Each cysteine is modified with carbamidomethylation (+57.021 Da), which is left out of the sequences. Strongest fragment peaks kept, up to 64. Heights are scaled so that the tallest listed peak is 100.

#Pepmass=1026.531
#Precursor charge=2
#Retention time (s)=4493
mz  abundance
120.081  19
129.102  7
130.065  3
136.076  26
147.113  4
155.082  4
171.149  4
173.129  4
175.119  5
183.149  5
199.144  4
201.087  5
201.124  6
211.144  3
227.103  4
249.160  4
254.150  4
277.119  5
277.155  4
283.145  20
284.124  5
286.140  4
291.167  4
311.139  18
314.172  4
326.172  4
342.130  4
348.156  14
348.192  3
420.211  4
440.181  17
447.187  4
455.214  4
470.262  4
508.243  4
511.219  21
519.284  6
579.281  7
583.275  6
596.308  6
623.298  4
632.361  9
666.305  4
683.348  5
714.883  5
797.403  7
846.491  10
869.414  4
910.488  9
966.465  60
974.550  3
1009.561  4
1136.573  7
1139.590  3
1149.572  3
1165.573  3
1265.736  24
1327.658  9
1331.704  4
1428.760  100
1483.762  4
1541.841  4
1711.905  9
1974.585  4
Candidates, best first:
* YFEALPEDLQTILVESGK 99%
PTMs: none
Molecular formula: C94H146N20O31
Bonds covered: 11 of 17
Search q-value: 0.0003
Precursor neutral mass: 2051.047 Da
Residues the ladder does not order: Y1-F2, E7-L9, T11-I12, L13-V14, S16-G17
Peak labels: immonium F at 120.081, y_1-H2O at 129.102, immonium Y at 136.076, y_1 at 147.113, LP-CO internal at 183.149, EA internal at 201.087, LP internal at 211.144, PE internal at 227.103, FE internal at 277.119, a_2 at 283.145, y_3 at 291.167, b_2 at 311.139, EAL internal at 314.172, PED internal at 342.130, FEA internal at 348.156, y_4 at 420.211, b_3 at 440.181, LPED internal at 455.214, b_4 at 511.219, PEDLQ internal at 583.275, y_6 at 632.361, y_13 2+ at 714.883, y_8 at 846.491, y_9 at 974.550, y_12 at 1331.704, y_13 at 1428.760, y_14 at 1541.841

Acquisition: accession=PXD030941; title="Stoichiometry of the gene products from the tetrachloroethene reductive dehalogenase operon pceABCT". Sonication lysis, ultracentrifugation into soluble and membrane fractions, RapiGest, reduction/alkylation, Trypsin/LysC digestion, C18 stage tip; nanoLC C18 150 min gradient on Orbitrap Exploris 480, DDA top10 HCD. Protease used: trypsin. The instrument in this experiment was Orbitrap Exploris 480.